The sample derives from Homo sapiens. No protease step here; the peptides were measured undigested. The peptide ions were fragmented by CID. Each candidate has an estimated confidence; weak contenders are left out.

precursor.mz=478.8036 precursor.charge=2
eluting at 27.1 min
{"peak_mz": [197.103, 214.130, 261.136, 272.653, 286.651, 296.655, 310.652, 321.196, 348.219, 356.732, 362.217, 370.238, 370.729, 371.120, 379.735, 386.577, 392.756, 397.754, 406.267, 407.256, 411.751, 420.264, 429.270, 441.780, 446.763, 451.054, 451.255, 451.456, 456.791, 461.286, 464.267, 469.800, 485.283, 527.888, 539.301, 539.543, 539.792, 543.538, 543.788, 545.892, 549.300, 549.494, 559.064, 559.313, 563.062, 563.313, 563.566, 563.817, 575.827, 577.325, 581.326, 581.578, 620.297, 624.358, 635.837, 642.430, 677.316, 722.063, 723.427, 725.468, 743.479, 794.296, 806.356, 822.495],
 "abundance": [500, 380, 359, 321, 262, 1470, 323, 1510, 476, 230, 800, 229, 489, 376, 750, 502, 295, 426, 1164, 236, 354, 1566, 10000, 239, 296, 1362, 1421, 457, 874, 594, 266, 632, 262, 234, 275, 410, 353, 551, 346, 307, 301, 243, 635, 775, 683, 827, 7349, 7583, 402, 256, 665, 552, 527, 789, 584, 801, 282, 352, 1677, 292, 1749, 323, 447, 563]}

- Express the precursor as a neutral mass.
  The neutral mass is 955.593 Da, from (m/z − 1.00728) × 2.

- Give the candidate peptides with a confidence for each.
  GRTGLRVVV, very high, 99%

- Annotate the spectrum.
  642.43 y6; 743.48 y7; 214.13 b2; 485.28 b5; 321.20 b6^2; 370.73 b7^2; 420.26 b8^2; 725.47 y7-H2O; 441.78 y8-NH3^2; 197.10 b2-NH3; 624.36 b6-NH3; 723.43 b7-NH3; 362.22 b7-NH3^2; 822.50 b8-NH3; 411.75 b8-NH3^2; 469.80 precursor-H2O^2

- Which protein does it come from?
  Nuclear pore membrane glycoprotein 210 (NUP210, Q8TEM1), residues 1249 to 1257.

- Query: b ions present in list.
  b2, b5, b6, b7 and b8.

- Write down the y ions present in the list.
  y6 and y7.

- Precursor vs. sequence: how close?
  From the calculated m/z, 478.8036, an error of -0.1 ppm follows.